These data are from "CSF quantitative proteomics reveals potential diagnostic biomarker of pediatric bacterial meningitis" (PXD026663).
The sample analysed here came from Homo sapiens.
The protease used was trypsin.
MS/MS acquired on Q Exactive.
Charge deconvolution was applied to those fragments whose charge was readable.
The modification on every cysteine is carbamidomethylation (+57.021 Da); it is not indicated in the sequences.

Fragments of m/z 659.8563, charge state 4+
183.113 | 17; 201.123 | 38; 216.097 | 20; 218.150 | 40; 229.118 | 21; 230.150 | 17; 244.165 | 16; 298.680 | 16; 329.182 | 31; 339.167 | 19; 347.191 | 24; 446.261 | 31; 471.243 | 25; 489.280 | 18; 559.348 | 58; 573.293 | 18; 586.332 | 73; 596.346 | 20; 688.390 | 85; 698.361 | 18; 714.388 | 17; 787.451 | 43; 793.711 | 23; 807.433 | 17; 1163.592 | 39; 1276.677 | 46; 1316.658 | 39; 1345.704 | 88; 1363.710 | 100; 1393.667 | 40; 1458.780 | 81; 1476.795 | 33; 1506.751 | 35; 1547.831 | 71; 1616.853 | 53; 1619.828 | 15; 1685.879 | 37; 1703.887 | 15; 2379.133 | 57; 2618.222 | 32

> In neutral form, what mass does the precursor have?
2635.396 Da, the result of (m/z minus 1.00728) times 4.

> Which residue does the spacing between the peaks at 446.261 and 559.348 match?
Spacing 113.087 -> leucine or isoleucine (L/I), residue mass 113.084.

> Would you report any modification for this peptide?
None.

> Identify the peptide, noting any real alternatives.
YGLHNIQISHLSIASSQVELVEAK (99%)

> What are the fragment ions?
218.150 [y2] | 347.191 [y3] | 446.261 [y4] | 559.348 [y5] | 688.390 [y6] | 787.451 [y7] | 698.361 [b6] | 1163.592 [b10] | 1276.677 [b11] | 1363.710 [b12] | 1476.795 [b13] | 1547.831 [b14] | 201.123 [y2-NH3] | 329.182 [y3-H2O] | 573.293 [b10-H2O++] | 1345.704 [b12-H2O] | 1458.780 [b13-H2O] | 1616.853 [b15-H2O] | 1703.887 [b16-H2O] | 216.097 [int SQ] | 229.118 [int VE] | 471.243 [int ELVE]

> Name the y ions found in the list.
y2, y3, y4, y5, y6 and y7.